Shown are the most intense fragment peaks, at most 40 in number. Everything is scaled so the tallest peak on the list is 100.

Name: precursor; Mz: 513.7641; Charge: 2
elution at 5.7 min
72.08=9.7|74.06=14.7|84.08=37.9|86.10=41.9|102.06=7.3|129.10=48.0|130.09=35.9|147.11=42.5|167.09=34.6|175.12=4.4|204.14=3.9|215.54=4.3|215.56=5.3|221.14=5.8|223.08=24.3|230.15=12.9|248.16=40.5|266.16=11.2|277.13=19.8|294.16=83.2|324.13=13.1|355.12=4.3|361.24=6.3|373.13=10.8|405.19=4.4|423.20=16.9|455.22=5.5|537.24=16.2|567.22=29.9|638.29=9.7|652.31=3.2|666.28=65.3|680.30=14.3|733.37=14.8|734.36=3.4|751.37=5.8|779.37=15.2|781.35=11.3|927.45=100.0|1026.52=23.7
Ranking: {"VH(+57.02)ENEITK": "75%", "(+57.02)-VHENEITK": "10%"}
Protein's organism: Mus musculus; Neutral mass: 1025.514 Da
Annotation under the best match: 147.11 = y1, 248.16 = y2, 361.24 = y3, 733.37 = y6, 927.45 = y7, 294.16 = b2, 423.20 = b3, 537.24 = b4, 666.28 = b5, 779.37 = b6, 129.10 = y1-H2O, 130.09 = y1-NH3, 230.15 = y2-H2O, 455.22 = y7-H2O++, 405.19 = b3-H2O, 266.16 = a2, 638.29 = a5, 751.37 = a6, 1026.52 = precursor, 324.13 = internal H(+57.02)E, 355.12 = internal ENE-H2O, 373.13 = internal ENE, 567.22 = internal H(+57.02)ENE, 72.08 = imm. V, 74.06 = imm. T, 84.08 = imm. K-NH3, 86.10 = imm. L/I, 102.06 = imm. E

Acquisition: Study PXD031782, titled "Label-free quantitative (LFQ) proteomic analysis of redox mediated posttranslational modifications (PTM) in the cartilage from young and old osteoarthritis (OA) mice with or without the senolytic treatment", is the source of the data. Origin (species): Mus musculus. Recorded for this sample: strain: C57BL/6; material: knee joint cartilage; health: osteoarthritis (anterior cruciate ligament transection). Peptides were produced with trypsin as the protease. Analysis was carried out on Q Exactive HF.